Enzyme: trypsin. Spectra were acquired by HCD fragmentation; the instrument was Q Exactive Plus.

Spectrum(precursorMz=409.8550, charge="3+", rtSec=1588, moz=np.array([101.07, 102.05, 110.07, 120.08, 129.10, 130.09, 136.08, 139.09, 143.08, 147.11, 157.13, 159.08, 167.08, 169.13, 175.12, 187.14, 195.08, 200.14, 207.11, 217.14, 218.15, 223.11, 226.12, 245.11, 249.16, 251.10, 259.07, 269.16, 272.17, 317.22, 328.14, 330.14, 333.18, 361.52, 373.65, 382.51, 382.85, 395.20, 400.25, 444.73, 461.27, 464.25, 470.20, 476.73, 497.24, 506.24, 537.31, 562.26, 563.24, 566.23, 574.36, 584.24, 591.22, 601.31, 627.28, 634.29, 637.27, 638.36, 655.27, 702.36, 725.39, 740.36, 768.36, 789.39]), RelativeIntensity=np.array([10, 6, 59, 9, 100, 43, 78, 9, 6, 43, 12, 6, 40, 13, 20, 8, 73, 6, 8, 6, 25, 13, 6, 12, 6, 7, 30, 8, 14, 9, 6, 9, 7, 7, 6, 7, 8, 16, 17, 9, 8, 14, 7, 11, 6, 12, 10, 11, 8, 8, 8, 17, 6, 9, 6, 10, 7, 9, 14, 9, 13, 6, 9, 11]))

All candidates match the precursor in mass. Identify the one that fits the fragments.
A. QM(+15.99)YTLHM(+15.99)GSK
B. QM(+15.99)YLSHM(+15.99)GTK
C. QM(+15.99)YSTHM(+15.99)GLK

Selected: C, QM(+15.99)YSTHM(+15.99)GLK. Ion matches (b and y): 4 for A, 4 for B and 8 for C.

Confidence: 99%
Peak annotations: 147.11 -> y1, 317.22 -> y3, 464.25 -> y4, 601.31 -> y5, 702.36 -> y6, 789.39 -> y7, 395.20 -> y7^2, 476.73 -> y8^2, 129.10 -> y1-18, 130.09 -> y1-17, 400.25 -> y4-64, 537.31 -> y5-64, 638.36 -> y6-64, 725.39 -> y7-64, 444.73 -> y8-64^2, 259.07 -> b2-17, 563.24 -> b5-64, 373.65 -> b6-18^2, 101.07 -> a1, 110.07 -> Imm-H, 136.08 -> Imm-Y